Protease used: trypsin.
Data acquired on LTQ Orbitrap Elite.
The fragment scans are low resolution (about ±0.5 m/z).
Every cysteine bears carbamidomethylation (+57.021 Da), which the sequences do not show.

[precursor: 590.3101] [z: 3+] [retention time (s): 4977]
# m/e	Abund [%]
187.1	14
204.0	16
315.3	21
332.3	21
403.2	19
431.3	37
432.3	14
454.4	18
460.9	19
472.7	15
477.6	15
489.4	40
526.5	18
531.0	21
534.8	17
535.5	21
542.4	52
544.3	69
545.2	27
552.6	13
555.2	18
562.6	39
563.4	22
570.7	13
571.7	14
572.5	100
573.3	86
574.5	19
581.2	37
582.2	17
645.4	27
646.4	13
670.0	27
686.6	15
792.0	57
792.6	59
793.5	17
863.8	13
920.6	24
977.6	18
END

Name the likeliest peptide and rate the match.
SVAESIVYGAFDVVQGK [strong, 95%]

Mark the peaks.
y2 = 204.0, y3 = 332.3, y4 = 431.3, y6 = 645.4, y7 = 792.6, y9 = 920.6, y9(2+) = 460.9, y10(2+) = 542.4, y15(2+) = 792.0, b2 = 187.1, b7 = 686.6, b10 = 977.6, b10(2+) = 489.4, b13(2+) = 670.0, y3-NH3 = 315.3, y6 M+1 = 646.4, y7 M+1 = 793.5

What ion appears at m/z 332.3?
For m/z 332.3, the assignment is y3: the last 3 residues (QGK), charge 1+.

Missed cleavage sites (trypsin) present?
None were missed.

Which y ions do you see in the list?
y2, y3, y4, y6, y7, y9, y10 and y15.

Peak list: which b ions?
b2, b7, b10 and b13.